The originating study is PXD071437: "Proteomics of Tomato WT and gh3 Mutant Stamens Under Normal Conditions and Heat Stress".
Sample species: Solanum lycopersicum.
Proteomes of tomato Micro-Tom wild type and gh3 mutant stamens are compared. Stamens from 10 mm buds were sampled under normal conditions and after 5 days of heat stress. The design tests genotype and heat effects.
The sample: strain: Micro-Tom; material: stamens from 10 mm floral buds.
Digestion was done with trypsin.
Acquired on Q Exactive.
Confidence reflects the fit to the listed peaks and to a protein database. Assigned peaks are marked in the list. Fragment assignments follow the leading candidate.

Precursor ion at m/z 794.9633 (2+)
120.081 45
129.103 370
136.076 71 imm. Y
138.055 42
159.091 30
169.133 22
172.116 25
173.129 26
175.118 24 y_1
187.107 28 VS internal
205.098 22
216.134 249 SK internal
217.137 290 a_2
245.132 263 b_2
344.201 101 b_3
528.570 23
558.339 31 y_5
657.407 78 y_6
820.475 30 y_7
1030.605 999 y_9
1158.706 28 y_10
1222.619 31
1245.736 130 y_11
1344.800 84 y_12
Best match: MIVSKPLYVALAQR
Probability correct: 99%
Calculated monoisotopic mass: 1587.9171 Da
Precursor error: -3.2 ppm
Bond coverage: 8 of 13
Neutral mass: 1587.912 Da
Residues whose order the peaks leave open: M1-I2, P6-L7, A10-Q13